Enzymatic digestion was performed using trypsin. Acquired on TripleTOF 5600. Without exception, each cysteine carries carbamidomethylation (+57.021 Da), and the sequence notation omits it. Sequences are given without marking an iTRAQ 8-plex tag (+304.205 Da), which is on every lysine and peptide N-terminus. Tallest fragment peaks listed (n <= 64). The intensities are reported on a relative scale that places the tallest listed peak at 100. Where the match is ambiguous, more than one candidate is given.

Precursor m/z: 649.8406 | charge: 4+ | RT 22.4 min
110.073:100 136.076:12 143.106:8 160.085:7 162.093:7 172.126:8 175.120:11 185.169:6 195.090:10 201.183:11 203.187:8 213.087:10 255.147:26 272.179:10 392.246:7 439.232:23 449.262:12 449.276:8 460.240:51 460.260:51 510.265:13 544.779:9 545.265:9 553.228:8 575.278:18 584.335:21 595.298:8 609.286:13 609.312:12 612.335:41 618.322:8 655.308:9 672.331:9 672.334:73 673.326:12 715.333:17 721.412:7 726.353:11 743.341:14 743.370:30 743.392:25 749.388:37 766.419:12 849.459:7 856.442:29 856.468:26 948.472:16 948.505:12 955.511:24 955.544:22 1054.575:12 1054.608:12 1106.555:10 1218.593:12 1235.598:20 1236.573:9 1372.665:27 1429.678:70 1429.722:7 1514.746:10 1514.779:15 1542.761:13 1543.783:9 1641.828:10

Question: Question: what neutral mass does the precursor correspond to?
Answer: 2595.333 Da. Working: subtract the proton mass 1.00728 from the m/z, then multiply by 4.

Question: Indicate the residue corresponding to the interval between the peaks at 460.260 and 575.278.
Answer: The difference is 115.018, which corresponds to aspartate (D), residue mass 115.027.

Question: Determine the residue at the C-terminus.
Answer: Residue: arginine (R).

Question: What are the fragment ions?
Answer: 175.120 y1 +R; 460.260 y4 +TSP; 575.278 y5 +D; 672.331 y6 +P; 743.370 y7 +A; 856.442 y8 +I; 955.511 y9 +V; 1054.575 y10 +V; 584.335 y11++ +L; 392.246 b1 +S; 449.262 b2 +G; 612.335 b3 +Y; 749.388 b4 +H; 439.232 b5++ +Q; 948.472 b6 +A; 510.265 b7++ +A; 1106.555 b8 +S; 1235.598 b9 +E; 1372.665 b10 +H; 1429.678 b11 +G; 715.333 b11++; 1542.761 b12 +L; 1641.828 b13 +V; 255.147 y2-NH3; 655.308 y6-NH3; 726.353 y7-NH3; 544.779 b8-H2O++; 545.265 b8-NH3++; 1218.593 b9-NH3; 609.286 b9-H2O++; 213.087 internal-PD; 110.073 imm(H); 136.076 imm(Y)

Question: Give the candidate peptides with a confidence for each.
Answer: SGYHQAASEHGLVVIAPDTSPR, secure

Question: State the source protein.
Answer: S-formylglutathione hydrolase (ESD, A0ABI7ZFB1), residues 65 to 86.

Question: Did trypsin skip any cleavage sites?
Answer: Count: 0.

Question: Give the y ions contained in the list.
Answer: y1, y4, y5, y6, y7, y8, y9, y10 and y11.

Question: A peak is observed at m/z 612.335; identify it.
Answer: The ion observed at m/z 612.335 is b3. It represents the first 3 residues (SGY), charge 1+.